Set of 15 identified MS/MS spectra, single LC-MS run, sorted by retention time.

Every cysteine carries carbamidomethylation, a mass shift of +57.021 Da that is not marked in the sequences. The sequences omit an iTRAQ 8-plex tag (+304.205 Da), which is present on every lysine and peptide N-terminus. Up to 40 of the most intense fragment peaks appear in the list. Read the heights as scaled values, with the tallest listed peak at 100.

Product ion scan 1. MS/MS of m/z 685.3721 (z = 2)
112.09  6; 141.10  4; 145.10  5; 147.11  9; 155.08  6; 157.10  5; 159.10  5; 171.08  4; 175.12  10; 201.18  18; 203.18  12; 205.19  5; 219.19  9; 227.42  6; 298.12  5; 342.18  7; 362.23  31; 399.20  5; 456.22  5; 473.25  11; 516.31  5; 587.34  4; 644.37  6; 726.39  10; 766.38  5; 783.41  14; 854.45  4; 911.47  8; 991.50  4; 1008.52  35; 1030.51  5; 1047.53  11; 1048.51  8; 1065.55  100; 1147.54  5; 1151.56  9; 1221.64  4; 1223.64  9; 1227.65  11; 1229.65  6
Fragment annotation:
mz,ion
112.09,imm. R-NH3
175.12,y1
342.18,y3-NH3
362.23,b1
399.20,y4-NH3
456.22,y5-NH3
473.25,y5
516.31,b3
587.34,b4
644.37,b5
726.39,y8
766.38,y9-NH3
783.41,y9
854.45,y10
911.47,y11
991.50,y12-NH3
1008.52,y12
Putative peptide: GPGAGPGVGGPSR, 0.99
Intensity explained: 40% | Order not fixed by the main ion series: P6-V8, G9-S12

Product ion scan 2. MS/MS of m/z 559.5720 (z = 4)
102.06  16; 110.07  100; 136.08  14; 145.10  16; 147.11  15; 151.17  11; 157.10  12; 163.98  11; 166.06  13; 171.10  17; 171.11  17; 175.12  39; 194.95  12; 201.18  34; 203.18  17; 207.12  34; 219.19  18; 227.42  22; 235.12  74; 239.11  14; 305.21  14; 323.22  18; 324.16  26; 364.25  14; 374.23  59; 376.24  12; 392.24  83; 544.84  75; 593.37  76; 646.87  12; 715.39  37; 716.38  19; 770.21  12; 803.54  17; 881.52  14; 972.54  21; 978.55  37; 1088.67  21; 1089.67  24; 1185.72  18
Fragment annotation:
mz,ion
102.06,imm. E
110.07,imm. H
175.12,y1
207.12,int(PH-CO)
235.12,int(PH)
239.11,int(HT)
324.16,int(PPE)
364.25,a1
392.24,b1
544.84,y7++
593.37,y8++
715.39,b4
803.54,y4
1088.67,y7
1089.67,y7 isotope
1185.72,y8
Putative peptide: SPPEPHTPPSTPVKR, 0.90
Intensity explained: 60% | Species: Capra hircus | Order not fixed by the main ion series: P2-E4, P5-T7, P9-T11, P12-K14

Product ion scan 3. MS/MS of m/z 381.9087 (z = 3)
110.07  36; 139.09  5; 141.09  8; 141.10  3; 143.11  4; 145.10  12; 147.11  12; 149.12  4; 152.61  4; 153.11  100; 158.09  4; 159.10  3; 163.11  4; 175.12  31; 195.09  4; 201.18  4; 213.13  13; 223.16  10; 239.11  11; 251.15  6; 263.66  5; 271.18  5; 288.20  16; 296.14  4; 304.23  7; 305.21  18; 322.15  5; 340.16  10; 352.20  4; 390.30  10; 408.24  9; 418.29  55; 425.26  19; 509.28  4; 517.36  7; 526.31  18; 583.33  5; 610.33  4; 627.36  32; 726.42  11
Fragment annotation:
mz,ion
110.07,imm. H
158.09,y1-NH3
175.12,y1
213.13,y3++
223.16,int(HI-CO)
239.11,int(TH)
251.15,int(HI)
263.66,y4++
271.18,y2-NH3
288.20,y2
322.15,int(TTH-H2O)
340.16,int(TTH)
352.20,int(THI)
390.30,a1
408.24,y3-NH3
418.29,b1
425.26,y3
509.28,y4-NH3
517.36,b2
526.31,y4
610.33,y5-NH3
627.36,y5
726.42,y6
Putative peptide: IVTTHIR, 0.99
Intensity explained: 61% | Order not fixed by the main ion series: none

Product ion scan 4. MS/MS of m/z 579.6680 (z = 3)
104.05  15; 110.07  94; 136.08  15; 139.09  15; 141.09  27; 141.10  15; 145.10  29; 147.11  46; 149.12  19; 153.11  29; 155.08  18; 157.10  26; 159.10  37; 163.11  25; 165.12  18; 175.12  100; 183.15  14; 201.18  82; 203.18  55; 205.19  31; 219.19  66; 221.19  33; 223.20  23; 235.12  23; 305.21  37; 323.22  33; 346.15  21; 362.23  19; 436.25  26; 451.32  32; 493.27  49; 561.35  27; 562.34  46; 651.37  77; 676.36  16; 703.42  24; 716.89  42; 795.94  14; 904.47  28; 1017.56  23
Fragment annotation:
mz,ion
104.05,imm. M
110.07,imm. H
175.12,y1
436.25,b1
493.27,b2
651.37,y5
703.42,b4
904.47,y7-NH3
1017.56,y8-NH3
Putative peptide: MGPLINRPHLER, 0.90
Intensity explained: 32% | Species: Capra hircus | Order not fixed by the main ion series: P3-L4, I5-R7, P8-E11

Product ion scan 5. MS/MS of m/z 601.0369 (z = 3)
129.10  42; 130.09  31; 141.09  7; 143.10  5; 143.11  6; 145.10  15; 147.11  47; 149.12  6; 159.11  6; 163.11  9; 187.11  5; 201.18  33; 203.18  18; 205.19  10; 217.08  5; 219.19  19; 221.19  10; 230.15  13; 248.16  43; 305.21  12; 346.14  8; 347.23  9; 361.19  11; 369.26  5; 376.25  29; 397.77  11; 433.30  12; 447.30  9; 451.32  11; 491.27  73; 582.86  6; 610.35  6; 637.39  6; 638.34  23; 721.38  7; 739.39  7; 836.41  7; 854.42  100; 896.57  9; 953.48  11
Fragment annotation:
mz,ion
305.21,whole tag
369.26,b1++
397.77,b2++
433.30,y1-H2O
447.30,b3++
451.32,y1
582.86,b6++
637.39,y2
Putative peptide: KGVVGDWK, 0.90
Intensity explained: 10% | Order not fixed by the main ion series: V4-D6

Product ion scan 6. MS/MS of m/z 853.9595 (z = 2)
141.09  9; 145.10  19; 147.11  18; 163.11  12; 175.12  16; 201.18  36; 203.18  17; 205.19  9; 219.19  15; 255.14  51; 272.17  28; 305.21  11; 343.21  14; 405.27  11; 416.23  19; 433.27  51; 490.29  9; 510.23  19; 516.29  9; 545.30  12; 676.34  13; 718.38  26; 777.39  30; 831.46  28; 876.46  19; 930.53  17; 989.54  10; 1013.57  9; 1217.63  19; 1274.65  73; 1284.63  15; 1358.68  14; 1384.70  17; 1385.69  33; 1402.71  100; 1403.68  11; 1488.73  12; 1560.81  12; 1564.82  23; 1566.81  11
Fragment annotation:
mz,ion
175.12,y1
255.14,y2-NH3
272.17,y2
343.21,y3
405.27,a1
433.27,b1
490.29,b2
545.30,y5
676.34,y6
718.38,b5
777.39,y7
831.46,b6
876.46,y8
930.53,b7
989.54,y9
1013.57,b8-H2O
1217.63,y12
1274.65,y13
Putative peptide: QGGGNLVTMTTAPR, 0.99
Intensity explained: 50% | Species: Capra hircus | Order not fixed by the main ion series: G3-N5

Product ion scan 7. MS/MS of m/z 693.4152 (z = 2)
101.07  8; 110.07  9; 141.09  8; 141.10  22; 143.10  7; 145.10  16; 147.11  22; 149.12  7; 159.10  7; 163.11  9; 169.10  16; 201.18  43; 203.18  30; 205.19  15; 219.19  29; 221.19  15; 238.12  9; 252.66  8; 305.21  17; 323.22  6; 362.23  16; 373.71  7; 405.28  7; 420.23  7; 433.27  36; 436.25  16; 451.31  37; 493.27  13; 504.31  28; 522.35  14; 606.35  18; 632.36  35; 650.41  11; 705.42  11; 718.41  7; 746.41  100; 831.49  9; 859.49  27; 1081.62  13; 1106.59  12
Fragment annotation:
mz,ion
305.21,whole tag
436.25,b1
451.31,y1
493.27,b2
606.35,b3
705.42,b4
Putative peptide: MGLVETK, 0.90
Intensity explained: 16% | Order not fixed by the main ion series: E5-T6

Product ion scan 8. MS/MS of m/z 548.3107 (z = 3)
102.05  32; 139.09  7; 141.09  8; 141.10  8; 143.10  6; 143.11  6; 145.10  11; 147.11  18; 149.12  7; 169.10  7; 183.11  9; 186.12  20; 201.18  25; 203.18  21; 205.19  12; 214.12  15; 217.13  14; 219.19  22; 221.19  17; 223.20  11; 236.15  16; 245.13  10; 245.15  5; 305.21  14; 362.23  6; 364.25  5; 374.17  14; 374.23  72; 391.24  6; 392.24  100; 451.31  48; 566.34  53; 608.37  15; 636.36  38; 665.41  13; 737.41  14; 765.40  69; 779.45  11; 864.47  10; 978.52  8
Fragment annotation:
mz,ion
102.05,imm. E
186.12,int(VN-CO)
214.12,int(VN)
217.13,int(PF-CO)
245.13,int(PF)
305.21,whole tag
364.25,a1
374.17,int(PFE)
392.24,b1
451.31,y1
566.34,y2
608.37,a3
636.36,b3
665.41,y3
737.41,a4
765.40,b4
779.45,y4
864.47,b5
978.52,b6
Putative peptide: SPFEVNVDK, 0.99
Intensity explained: 63% | Order not fixed by the main ion series: P2-F3

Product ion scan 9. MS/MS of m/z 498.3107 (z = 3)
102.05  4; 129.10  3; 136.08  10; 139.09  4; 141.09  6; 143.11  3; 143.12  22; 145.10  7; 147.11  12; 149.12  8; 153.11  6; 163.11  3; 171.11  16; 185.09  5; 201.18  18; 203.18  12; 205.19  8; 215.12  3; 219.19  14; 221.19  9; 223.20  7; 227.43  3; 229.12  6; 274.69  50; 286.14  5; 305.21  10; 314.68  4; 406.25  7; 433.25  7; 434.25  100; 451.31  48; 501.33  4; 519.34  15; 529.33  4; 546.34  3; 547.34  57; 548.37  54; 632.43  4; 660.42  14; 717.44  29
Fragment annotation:
mz,ion
102.05,imm. E
171.11,int(LG)
229.12,int(LD)
274.69,y2++
305.21,whole tag
406.25,a1
434.25,b1
451.31,y1
519.34,a2
529.33,b2-H2O
547.34,b2
548.37,y2
632.43,a3
660.42,b3
717.44,b4
Putative peptide: EILGLDPK, 0.99
Intensity explained: 69% | Species: Capra hircus | Order not fixed by the main ion series: L5-D6

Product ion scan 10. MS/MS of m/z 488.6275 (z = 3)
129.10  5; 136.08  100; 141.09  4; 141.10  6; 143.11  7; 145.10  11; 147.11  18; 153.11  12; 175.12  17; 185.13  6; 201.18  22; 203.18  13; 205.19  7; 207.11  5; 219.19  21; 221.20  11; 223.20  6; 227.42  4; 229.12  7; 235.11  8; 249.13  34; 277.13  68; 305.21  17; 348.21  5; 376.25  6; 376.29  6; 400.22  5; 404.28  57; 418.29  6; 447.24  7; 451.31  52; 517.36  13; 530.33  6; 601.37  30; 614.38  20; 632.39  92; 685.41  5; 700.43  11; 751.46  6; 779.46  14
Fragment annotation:
mz,ion
136.08,imm. Y
207.11,int(AY-CO)
229.12,int(LD)
235.11,int(AY)
305.21,whole tag
376.29,a1
404.28,b1
451.31,y1
517.36,b2
614.38,y2
632.39,b3
685.41,y3
751.46,a4
779.46,b4
Putative peptide: VLDFAYK, 0.99
Intensity explained: 54% | Order not fixed by the main ion series: none

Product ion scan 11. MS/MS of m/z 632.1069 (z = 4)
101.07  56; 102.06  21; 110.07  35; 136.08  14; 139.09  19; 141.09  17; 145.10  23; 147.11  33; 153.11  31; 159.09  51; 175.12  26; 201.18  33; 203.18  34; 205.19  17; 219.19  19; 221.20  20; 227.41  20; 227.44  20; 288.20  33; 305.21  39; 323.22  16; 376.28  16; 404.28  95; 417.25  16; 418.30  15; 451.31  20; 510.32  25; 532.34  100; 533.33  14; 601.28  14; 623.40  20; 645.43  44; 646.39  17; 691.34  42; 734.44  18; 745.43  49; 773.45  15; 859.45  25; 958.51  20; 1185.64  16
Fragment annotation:
mz,ion
101.07,imm. Q
102.06,imm. E
175.12,y1
288.20,y2
376.28,a1
404.28,b1
417.25,y3
532.34,b2
645.43,b3
646.39,y8++
745.43,y10++
Putative peptide: VQLFEDPTVDKEVEIR, 0.99
Intensity explained: 41% | Order not fixed by the main ion series: F4-D6, P7-T8, V9-V13

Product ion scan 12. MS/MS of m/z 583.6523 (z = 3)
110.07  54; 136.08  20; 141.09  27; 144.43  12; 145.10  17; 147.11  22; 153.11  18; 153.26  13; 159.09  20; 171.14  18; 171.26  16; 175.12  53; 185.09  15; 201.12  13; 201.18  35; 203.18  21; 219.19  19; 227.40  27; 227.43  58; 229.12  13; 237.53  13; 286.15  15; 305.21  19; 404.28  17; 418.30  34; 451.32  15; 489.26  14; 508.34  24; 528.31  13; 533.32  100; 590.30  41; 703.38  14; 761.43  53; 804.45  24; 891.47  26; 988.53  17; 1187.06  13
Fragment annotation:
mz,ion
159.09,imm. W
175.12,y1
185.09,int(PS)
201.12,int(DI-CO)
229.12,int(DI)
286.15,y2-NH3
305.21,whole tag
418.30,b1
489.26,y3
533.32,b2
590.30,y4
703.38,y5
761.43,b4
804.45,y6
891.47,y7
988.53,y8
Putative peptide: LDIDPSTITWQR, 0.99
Intensity explained: 50% | Order not fixed by the main ion series: I3-D4, W10-Q11

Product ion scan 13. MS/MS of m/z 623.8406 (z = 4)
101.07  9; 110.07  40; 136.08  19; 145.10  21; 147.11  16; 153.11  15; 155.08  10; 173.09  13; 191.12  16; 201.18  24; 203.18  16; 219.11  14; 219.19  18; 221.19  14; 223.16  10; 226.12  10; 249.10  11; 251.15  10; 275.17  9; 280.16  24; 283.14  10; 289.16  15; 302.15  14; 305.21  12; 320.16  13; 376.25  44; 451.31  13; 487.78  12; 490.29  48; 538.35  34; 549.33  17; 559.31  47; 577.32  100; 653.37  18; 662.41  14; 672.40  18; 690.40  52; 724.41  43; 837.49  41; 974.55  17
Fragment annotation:
mz,ion
101.07,imm. Q
110.07,imm. H
136.08,imm. Y
155.08,int(AT-H2O)
173.09,int(AT)
191.12,int(FA-CO)
219.11,int(FA)
223.16,int(HL-CO)
251.15,int(HL)
302.15,int(FAT-H2O)
305.21,whole tag
320.16,int(FAT)
376.25,b1
451.31,y1
487.78,y6++
490.29,b2
538.35,y2
549.33,a3
559.31,b3-H2O
577.32,b3
653.37,y3
662.41,a4
672.40,b4-H2O
690.40,b4
724.41,y4
974.55,y6
Putative peptide: ANSLFATAFYQHLADSK, 0.99
Intensity explained: 73% | Species: Capra hircus | Order not fixed by the main ion series: F5-Q11, H12-L13

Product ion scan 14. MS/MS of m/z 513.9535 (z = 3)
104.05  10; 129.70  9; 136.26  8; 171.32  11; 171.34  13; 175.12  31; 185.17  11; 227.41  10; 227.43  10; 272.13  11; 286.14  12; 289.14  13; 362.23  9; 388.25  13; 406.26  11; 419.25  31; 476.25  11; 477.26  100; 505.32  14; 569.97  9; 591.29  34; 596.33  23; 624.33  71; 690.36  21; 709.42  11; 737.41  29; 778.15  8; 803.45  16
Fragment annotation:
mz,ion
104.05,imm. M
175.12,y1
272.13,int(VGD)
286.14,int(GDL)
289.14,y2-NH3
362.23,b1
419.25,y3
477.26,b2
591.29,y5
596.33,a3
624.33,b3
690.36,y6
709.42,a4
737.41,b4
803.45,y7
Putative peptide: GDFILVGDLMR, 0.99
Intensity explained: 75% | Order not fixed by the main ion series: G7-D8, L9-M10

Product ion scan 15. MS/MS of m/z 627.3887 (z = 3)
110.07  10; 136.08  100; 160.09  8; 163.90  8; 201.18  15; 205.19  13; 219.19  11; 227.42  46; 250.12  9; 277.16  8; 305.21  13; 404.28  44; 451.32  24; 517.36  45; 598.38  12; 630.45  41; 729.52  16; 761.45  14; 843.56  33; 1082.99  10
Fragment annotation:
mz,ion
136.08,imm. Y
305.21,whole tag
404.28,b1
451.32,y1
517.36,b2
598.38,y2
630.45,b3
729.52,b4
761.45,y3
843.56,b5
Putative peptide: VILVNYIYFK, 0.99
Intensity explained: 71% | Order not fixed by the main ion series: Y6-I7

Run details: The specimen is from Capra hircus. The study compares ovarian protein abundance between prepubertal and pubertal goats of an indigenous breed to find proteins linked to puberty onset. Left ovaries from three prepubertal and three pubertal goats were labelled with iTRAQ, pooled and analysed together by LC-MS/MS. Recorded for this sample: strain: Anhui white goat; material: ovary; itraq mix: prepubertal and pubertal ovaries. Proteolytic enzyme: trypsin. Instrument used: Q Exactive HF.